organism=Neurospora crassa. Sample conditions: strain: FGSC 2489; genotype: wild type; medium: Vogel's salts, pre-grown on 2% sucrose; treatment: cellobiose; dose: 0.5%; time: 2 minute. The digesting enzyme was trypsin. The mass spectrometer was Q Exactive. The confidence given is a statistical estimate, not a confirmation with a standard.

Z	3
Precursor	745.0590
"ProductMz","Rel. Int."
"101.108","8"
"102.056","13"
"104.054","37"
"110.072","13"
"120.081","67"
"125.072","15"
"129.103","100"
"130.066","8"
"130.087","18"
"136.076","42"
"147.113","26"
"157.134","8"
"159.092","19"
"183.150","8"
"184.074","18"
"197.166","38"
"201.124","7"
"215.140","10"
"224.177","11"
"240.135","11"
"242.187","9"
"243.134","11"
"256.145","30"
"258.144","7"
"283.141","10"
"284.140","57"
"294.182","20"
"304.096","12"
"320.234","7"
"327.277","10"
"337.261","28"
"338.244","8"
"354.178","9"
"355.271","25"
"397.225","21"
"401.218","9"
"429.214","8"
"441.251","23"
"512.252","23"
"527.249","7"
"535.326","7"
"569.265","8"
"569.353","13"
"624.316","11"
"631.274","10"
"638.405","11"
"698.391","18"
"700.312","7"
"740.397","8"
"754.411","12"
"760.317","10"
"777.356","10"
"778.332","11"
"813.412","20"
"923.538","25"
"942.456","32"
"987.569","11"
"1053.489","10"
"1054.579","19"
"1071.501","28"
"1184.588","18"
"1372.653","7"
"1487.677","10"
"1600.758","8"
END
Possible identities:
1. [Gln->pyro-Glu]-QLGFSNFQDILPGQAVFIQK	0.90
PTMs: cyclisation to pyroglutamate on the N-terminus | Molecular formula: C105H157N25O29 | Precursor mass error: -1.2 ppm | Cleavages seen: 5 of 19 | Protein: Amidophosphoribosyltransferase (ad-7, F5HFP2)
Annotated peaks:
y1	147.11
y4	535.33
y9	987.57
b4	429.21
b7	777.36
y1-H2O	129.10
y1-NH3	130.09
y2-NH3	258.14
a4	401.22
immonium K	101.11
immonium F	120.08